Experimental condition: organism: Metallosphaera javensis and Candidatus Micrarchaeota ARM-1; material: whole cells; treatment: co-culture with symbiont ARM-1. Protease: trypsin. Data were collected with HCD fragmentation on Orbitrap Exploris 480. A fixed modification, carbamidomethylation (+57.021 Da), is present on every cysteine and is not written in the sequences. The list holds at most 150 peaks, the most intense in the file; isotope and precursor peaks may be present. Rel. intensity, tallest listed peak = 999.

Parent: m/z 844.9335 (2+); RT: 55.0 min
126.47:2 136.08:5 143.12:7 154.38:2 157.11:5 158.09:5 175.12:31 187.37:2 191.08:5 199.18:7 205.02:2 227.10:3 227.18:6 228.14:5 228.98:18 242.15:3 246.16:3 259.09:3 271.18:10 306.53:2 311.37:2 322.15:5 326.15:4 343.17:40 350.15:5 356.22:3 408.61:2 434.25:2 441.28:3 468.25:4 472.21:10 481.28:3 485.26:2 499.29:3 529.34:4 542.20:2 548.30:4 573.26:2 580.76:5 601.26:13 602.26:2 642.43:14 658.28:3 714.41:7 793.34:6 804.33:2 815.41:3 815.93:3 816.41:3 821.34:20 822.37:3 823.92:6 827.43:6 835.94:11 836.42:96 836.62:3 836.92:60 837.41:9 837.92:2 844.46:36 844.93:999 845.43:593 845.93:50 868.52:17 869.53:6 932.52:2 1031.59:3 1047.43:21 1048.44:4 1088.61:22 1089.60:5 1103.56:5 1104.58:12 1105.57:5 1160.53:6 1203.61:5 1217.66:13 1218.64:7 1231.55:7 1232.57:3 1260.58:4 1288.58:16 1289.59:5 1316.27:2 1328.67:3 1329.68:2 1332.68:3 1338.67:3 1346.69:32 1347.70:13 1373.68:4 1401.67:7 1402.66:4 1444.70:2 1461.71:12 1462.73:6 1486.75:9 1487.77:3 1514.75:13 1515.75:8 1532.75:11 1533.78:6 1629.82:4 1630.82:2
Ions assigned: precursor^2 (844.93) | precursor^2 13C (845.43) | precursor-NH3^2 (836.42) | precursor-NH3^2 13C (836.92) | precursor^2 13C2 (845.93) | b3 (343.17) | y12 (1346.69) | y1 (175.12) | y10 (1088.61) | b9 (1047.43) | b7 (821.34) | y8 (868.52) | b12 (1288.58) | y6 (642.43) | y12 13C (1347.70) | b5 (601.26) | b14 (1514.75) | y11 (1217.66) | y13 (1461.71) | precursor-H2O^2 (835.94) | y14 (1532.75) | b4 (472.21) | y2-NH3 (271.18) | a14 (1486.75) | b14 13C (1515.75) | b13 (1401.67) | b11 (1231.55) | LL-CO internal (199.18) | LL internal (227.18) | a7 (793.34) | y8 13C (869.53) | b10 (1160.53) | b12 13C (1289.59) | Y immonium (136.08) | b2 (228.14) | b10^2 (580.76) | y1-NH3 (158.09) | y1-H2O (157.11) | b13 13C (1402.66) | b3-NH3 (326.15) | a12 (1260.58) | y5 (529.34) | y9 (1031.59) | y4-NH3 (441.28) | PE internal (227.10) | y12-H2O (1328.67) | EE internal (259.09) | IAG internal (242.15) | b6 (658.28) | y13-NH3 (1444.70) | y12-H2O 13C (1329.68) | b5 13C (602.26) | a5 (573.26) | b7-NH3 (804.33)
Possible peptides:
  RADEEGYPEIAGLLR: 0.99
Mods: none
Chemical formula: C73H117N21O25
Calculated mass: 1687.8529 Da
Precursor error: -0.3 ppm
Residues whose order the peaks leave open: P8-E9